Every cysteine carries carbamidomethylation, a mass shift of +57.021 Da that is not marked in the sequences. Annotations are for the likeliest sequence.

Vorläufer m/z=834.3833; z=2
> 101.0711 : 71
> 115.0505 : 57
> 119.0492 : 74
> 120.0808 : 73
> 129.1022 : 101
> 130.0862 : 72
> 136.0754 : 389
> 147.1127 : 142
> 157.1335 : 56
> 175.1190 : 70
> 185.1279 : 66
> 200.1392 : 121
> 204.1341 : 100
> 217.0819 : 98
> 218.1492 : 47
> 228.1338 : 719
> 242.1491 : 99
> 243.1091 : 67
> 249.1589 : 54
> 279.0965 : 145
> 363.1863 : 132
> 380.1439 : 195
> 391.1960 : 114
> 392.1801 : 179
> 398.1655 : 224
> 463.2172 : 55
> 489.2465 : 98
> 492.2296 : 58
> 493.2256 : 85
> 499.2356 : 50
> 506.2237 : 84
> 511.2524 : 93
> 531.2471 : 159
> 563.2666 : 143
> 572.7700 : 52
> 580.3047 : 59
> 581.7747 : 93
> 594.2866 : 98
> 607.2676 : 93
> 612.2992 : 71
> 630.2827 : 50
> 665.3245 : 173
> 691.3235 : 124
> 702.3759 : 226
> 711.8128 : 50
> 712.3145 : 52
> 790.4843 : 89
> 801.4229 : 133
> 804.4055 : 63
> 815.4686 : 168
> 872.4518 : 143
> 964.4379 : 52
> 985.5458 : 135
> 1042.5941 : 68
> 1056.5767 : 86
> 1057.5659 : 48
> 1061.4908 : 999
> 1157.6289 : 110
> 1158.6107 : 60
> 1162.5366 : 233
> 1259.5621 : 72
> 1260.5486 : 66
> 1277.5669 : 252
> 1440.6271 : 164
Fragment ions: y1 +K at 147.1127; y3 +SE at 363.1863; y4 +E at 492.2296; y5 +A at 563.2666; y6 +Q at 691.3235; y7 +I at 804.4055; y8 +C at 964.4379; y9 +P at 1061.4908; y9 2+ at 531.2471; y10 +T at 1162.5366; y10 2+ at 581.7747; y11 +D at 1277.5669; y12 +Y at 1440.6271; b1 +[+43.0058]-A at 115.0505; b2 +I at 228.1338; b3 +Y at 391.1960; b4 +D at 506.2237; b5 +T at 607.2676; y1-H2O at 129.1022; y1-NH3 at 130.0862; y10-H2O 2+ at 572.7700; y11-H2O at 1259.5621; y11-NH3 at 1260.5486; y11-H2O 2+ at 630.2827; y12-H2O 2+ at 711.8128; a2 at 200.1392; internal-DT at 217.0819; internal-IQ at 242.1491; internal-YD at 279.0965; internal-YDT at 380.1439; internal-IYD at 392.1801; internal-IYDT at 493.2256; internal-PCIQ at 499.2356; imm Q at 101.0711; imm Y at 136.0754; y12-H2O 2+ isotope at 712.3145
Rank 1: [+43.0058]-AIYDTPCIQAESEK (prob. 99%)
Modified residues: carbamylation on the N-terminus; Chemical formula: C70H110N18O27S; Calculated mass: 1666.7509 Da; Explained intensity: 67%; Bonds covered: 12 of 13

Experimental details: Species of origin: Homo sapiens. Sample conditions: material: primary fallopian tube epithelial cells. The peptides result from digestion with trypsin. Fragment ions were generated by HCD.